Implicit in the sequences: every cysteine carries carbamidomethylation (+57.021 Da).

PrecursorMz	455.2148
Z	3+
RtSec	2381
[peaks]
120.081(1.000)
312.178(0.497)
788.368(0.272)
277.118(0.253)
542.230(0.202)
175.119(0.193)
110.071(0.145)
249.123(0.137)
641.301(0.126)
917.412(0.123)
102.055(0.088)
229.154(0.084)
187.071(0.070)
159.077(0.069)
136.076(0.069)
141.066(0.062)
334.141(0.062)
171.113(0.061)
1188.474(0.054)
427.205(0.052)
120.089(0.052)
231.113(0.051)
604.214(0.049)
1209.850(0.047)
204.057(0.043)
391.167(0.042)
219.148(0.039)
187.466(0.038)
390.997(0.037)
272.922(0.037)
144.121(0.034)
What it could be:
* IGEFEFVDDHR: 99%
Precursor error: +1.6 ppm; Matched intensity: 82%; Observed mass: 1362.623 Da; Specificity: one end was not made by the enzyme
Peak assignments: 175.119 (y1+) | 312.178 (y2+) | 427.205 (y3+) | 542.230 (y4+) | 641.301 (y5+) | 788.368 (y6+) | 917.412 (y7+) | 171.113 (b2+) | 159.077 (int GE-CO) | 187.071 (int GE) | 249.123 (int EF-CO) | 277.118 (int EF) | 334.141 (int GEF) | 102.055 (immonium E) | 110.071 (immonium H) | 120.081 (immonium F)

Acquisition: The biological material was derived from Oryza sativa. The study identifies proteins that bind the rice protein MHZ9 by immunoprecipitation and mass spectrometry. Ethylene-treated etiolated seedlings expressing GFP-MHZ9 were to be compared with wild-type seedlings as negative control. The sample: material: etiolated seedlings; treatment: ethylene; dose: 10 μL/L; time: 8 h ethylene, 2-day-old seedlings; extract: GFP-Trap immunoprecipitation. Protease for the digest: trypsin. Spectrometer: Q Exactive.